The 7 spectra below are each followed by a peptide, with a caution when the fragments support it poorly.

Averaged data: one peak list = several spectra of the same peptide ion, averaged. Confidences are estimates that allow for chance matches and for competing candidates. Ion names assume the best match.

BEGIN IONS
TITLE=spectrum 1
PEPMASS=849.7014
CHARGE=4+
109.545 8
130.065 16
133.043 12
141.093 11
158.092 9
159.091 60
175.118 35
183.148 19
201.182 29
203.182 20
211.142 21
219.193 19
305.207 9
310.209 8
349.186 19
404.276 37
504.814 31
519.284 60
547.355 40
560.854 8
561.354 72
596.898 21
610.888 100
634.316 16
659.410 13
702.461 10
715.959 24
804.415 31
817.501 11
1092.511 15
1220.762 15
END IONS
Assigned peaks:
175.118,y1
349.186,y3
519.284,y5
634.316,y6
804.415,y8
1092.511,y10
404.276,b1
504.814,b4^2
561.354,b5^2
1220.762,b6
610.888,b6^2
659.410,b7^2
715.959,b8^2
158.092,y1-17
183.148,PL-28 internal
211.142,PL internal
310.209,LVP internal
133.043,immonium C(cam)
159.091,immonium W
305.207,intact tag
Candidate: (itraq8)-VDK(itraq8)GLVPLVGSNNESWC(cam)QGLDGLSSR
Reliability: 0.90
Molecular formula: C132[13C]14H239N41[15N]2O47S; Species: Arabidopsis thaliana

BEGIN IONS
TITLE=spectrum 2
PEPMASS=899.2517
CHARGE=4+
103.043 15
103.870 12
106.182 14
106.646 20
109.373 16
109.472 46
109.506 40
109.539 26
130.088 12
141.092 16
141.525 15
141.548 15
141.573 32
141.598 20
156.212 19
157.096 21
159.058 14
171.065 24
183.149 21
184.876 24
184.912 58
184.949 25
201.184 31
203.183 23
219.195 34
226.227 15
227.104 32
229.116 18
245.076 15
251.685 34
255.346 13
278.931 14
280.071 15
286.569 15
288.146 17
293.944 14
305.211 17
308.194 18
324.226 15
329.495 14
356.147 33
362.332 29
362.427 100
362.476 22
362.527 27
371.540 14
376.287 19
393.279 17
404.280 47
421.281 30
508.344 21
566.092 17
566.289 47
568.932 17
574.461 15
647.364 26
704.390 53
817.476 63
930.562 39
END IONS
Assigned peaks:
508.344,y2
404.280,b1
647.364,b4
704.390,b5
817.476,b6
930.562,b7
376.287,a1
305.211,intact tag
Candidate: (itraq8)-VAGDGILM(ox)SPPLIISPEEIDELISIYGK(itraq8)
Reliability: 0.60
Alternative assignments: other, 0.40

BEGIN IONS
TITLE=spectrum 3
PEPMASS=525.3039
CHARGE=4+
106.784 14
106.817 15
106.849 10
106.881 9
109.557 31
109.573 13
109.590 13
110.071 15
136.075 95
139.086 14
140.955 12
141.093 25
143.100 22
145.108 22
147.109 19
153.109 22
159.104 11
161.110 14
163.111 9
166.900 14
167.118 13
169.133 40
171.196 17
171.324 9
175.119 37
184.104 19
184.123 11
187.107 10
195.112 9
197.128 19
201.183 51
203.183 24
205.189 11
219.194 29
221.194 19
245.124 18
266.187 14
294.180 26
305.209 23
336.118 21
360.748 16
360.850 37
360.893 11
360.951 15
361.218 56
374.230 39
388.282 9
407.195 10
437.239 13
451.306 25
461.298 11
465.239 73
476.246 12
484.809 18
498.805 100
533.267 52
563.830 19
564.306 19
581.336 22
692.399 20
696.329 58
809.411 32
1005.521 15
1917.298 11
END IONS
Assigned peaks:
175.119,y1
361.218,y3
476.246,y4
533.267,y5
696.329,y6
809.411,y7
1005.521,y9
465.239,b1
564.306,b2
498.805,b3^2
245.124,y2-17
437.239,a1
294.180,PPV internal
336.118,YGD internal
136.075,immonium Y
305.209,intact tag
Candidate: (itraq8)-C(cam)VK(itraq8)PPVIYGDVSR
Reliability: 0.99
Molecular formula: C80[13C]14H156N24[15N]2O25S

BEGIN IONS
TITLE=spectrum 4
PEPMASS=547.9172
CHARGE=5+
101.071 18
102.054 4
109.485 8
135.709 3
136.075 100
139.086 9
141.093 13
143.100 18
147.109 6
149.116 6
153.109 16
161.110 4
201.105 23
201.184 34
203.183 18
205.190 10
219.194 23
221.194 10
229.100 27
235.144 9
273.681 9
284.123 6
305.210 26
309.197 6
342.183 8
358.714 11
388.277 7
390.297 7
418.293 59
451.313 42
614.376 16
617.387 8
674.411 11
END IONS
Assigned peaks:
451.313,y1
614.376,y2
418.293,b1
617.387,b3
674.411,b4
390.297,a1
201.105,PM-28 internal
229.100,PM internal
284.123,PAD internal
342.183,PMI internal
101.071,immonium Q
102.054,immonium E
136.075,immonium Y
305.210,intact tag
Candidate: (itraq8)-IQAGPADK(itraq8)PMIYVEYK(itraq8)
Reliability: 0.90
Molecular formula: C105[13C]21H203N28[15N]3O33S; Species: Arabidopsis thaliana

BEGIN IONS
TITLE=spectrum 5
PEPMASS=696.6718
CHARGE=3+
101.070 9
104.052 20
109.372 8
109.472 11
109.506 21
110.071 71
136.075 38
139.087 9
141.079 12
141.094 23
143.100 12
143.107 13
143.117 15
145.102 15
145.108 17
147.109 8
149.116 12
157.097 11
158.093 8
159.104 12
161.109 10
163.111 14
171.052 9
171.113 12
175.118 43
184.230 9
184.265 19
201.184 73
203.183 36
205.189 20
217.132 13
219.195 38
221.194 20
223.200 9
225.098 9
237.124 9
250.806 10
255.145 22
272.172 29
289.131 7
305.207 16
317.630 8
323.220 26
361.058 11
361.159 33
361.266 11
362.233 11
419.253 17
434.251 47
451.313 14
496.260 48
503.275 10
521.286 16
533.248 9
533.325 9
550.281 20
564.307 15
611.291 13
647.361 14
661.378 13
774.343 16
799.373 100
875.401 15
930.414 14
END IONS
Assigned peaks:
175.118,y1
272.172,y2
496.260,y4
611.291,y5
774.343,y6
875.401,y7
434.251,b1
521.286,b2
799.373,b4
930.414,b5
158.093,y1-17
255.145,y2-17
503.275,b2-18
143.117,LG-28 internal
171.113,LG internal
225.098,SH internal
104.052,immonium M
110.071,immonium H
136.075,immonium Y
305.207,intact tag
Candidate: (itraq8)-ESYDMLGITYDSHPR
Reliability: 0.99
Molecular formula: C84[13C]7H138N23[15N]O30S; Species: Arabidopsis thaliana

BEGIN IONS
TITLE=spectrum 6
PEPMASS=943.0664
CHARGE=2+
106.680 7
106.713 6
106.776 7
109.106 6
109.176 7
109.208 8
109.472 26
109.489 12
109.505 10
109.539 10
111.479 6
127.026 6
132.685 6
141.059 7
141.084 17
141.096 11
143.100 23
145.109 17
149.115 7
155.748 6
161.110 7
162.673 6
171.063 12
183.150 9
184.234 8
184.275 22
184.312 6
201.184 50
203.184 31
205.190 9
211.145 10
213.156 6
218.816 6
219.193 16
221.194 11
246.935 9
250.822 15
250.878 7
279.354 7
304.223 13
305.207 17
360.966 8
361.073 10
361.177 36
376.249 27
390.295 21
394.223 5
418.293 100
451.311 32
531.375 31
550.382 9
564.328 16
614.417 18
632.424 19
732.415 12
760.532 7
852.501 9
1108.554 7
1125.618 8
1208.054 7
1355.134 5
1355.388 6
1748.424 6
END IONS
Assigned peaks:
451.311,y1
550.382,y2
760.532,y4
418.293,b1
531.375,b2
632.424,b3
852.501,b5
1125.618,b8
614.417,b3-18
390.295,a1
305.207,intact tag
Candidate: (itraq8)-LITYGEGSPLVK(itraq8)
Reliability: 0.99
Molecular formula: C73[13C]14H145N19[15N]2O24; Species: Arabidopsis thaliana

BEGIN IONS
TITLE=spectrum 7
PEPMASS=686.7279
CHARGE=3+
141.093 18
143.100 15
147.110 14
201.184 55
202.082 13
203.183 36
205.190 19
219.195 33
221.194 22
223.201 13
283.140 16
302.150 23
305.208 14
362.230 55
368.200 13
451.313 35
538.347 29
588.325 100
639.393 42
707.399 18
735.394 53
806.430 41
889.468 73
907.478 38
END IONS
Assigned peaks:
451.313,y1
538.347,y2
639.393,y3
362.230,b1
588.325,b3
735.394,b4
806.430,b5
907.478,b6
889.468,b6-18
707.399,a4
202.082,NS internal
305.208,intact tag
Candidate: (itraq8)-GPEFATIVNSVTSK(itraq8)
Reliability: 0.99
Molecular formula: C78[13C]14H152N22[15N]2O28; Species: Arabidopsis thaliana

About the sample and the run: The sample comes from Arabidopsis thaliana. MS/MS fragmentation: HCD.